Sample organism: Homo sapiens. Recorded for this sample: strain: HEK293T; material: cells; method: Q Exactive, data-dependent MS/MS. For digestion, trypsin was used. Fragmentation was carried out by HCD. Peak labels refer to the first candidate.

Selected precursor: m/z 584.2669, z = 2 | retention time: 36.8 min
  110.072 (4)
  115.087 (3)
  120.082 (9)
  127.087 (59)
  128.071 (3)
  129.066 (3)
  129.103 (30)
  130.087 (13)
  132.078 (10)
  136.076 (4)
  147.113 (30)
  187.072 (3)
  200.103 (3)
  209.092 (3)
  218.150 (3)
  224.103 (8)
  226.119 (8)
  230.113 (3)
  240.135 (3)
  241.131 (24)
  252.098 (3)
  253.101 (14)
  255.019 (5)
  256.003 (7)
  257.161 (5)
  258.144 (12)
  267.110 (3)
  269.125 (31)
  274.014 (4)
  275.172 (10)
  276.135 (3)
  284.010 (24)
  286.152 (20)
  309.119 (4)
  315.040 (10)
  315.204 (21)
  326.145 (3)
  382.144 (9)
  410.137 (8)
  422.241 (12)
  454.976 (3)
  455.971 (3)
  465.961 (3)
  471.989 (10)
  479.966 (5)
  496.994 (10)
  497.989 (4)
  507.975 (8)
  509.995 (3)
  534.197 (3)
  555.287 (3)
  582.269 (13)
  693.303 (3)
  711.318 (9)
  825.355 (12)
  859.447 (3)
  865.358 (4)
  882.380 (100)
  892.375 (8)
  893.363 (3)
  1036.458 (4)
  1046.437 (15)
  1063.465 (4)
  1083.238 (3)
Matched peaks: 147.113 [y1 +K], 275.172 [y2 +Q], 422.241 [y3 +F], 582.269 [y4 +C(cam)], 711.318 [y5 +E], 825.355 [y6 +N], 882.380 [y7 +G], 286.152 [b2 +(carb)-NK], 893.363 [b7], 129.103 [y1-H2O], 130.087 [y1-NH3], 257.161 [y2-H2O], 258.144 [y2-NH3], 693.303 [y5-H2O], 865.358 [y7-NH3], 269.125 [b2-NH3], 326.145 [b3-NH3], 276.135 [internal FQ], 120.082 [imm(F)]
Proposed peptide: (carb)-NKGNEC(cam)FQK (98%)
Formula: C47H74N16O17S; Theoretical neutral mass: 1166.5139 Da; Mass error: +4.6 ppm; Cleavages seen: 7 of 8; Source protein: Stress-induced-phosphoprotein 1 (STIP1, P31948); Location: 365-373; Taxon: Homo sapiens; Measured neutral mass: 1166.519 Da